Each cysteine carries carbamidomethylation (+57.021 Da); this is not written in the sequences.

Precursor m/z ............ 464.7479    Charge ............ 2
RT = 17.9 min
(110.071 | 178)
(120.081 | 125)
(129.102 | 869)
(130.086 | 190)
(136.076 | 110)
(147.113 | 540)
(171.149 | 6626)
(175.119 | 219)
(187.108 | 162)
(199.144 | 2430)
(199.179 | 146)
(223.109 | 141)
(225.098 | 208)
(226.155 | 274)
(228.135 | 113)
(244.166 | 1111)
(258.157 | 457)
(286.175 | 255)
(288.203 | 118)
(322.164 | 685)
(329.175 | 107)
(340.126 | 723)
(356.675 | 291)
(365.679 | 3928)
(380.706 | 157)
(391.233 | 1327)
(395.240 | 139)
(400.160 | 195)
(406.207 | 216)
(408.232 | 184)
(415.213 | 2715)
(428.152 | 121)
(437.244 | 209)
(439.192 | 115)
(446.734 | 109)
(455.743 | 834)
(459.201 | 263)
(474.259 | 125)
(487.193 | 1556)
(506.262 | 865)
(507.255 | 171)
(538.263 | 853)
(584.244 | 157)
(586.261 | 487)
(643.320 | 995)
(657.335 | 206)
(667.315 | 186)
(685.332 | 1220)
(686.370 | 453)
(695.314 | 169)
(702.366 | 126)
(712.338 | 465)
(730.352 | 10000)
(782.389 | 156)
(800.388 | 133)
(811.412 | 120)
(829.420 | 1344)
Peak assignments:
147.11  y1+
244.17  y2+
391.23  y3+
506.26  y4+
643.32  y5+
322.16  y5++
730.35  y6+
365.68  y6++
829.42  y7+
415.21  y7++
199.14  b2+
286.18  b3+
538.26  b5+
685.33  b6+
782.39  b7+
129.10  y1-H2O+
130.09  y1-NH3+
226.16  y2-H2O+
712.34  y6-H2O+
356.68  y6-H2O++
811.41  y7-H2O+
406.21  y7-H2O++
667.32  b6-H2O+
171.15  a2+
657.34  a6+
455.74  precursor-H2O++
187.11  internal VS
225.10  internal SH
340.13  internal SHD
400.16  internal HDF
439.19  internal VSHD
487.19  internal SHDF
110.07  imm. H
120.08  imm. F
Top hit: VVSHDFPK
Assignment confidence: firm, 99%
Mods: none | Precursor mass error: -0.2 ppm | Measured neutral mass: 927.481 Da | Stretches of unproven order: none

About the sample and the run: Experimental condition: run type: standard. Precursors were fragmented using HCD. Source: synthetic peptides.